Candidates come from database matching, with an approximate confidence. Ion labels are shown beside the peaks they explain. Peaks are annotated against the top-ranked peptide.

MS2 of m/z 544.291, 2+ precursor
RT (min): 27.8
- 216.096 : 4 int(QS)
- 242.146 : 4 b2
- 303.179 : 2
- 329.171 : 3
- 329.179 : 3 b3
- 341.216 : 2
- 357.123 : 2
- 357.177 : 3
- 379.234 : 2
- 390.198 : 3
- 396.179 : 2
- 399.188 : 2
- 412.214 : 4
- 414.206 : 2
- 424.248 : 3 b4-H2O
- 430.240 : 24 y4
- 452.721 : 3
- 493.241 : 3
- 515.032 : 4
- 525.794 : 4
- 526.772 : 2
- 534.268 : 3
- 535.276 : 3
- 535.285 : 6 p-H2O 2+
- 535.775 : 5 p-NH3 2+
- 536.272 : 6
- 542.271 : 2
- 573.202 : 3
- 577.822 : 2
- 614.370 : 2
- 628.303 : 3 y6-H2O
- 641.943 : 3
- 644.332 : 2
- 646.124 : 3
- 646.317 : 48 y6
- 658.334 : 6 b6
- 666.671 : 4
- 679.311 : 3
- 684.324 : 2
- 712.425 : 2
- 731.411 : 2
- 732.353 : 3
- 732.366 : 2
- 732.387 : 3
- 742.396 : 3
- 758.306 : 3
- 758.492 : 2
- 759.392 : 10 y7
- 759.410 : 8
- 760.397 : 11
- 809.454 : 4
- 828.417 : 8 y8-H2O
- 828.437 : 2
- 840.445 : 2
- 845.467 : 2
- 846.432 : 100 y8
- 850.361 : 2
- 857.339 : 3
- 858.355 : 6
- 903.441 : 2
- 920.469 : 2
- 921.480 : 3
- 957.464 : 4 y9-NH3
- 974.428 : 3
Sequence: LQSITDPTGR, probable
Elemental formula: C45H78N14O17
Theoretical neutral mass: 1086.5669 Da
Cleavages seen: 4 of 9
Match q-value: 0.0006
Protein match: Uncharacterized protein (NEF87_004594, A0ABY6HXQ7)
Residues: 43-52
Species: Candidatus Lokiarchaeum
Precursor neutral mass: 1086.567 Da
Stretches of unproven order: L1-Q2, T5-D6, P7-R10

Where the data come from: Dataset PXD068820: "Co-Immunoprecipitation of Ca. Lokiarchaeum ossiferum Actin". The sample comes from Candidatus Lokiarchaeum ossiferum. Experimental condition: material: formaldehyde-crosslinked cell lysate; treatment: anti-Lokiactin antibody pull-down; extract: immunoprecipitation, on-bead digest. Proteolytic enzyme: trypsin. The instrument was timsTOF HT.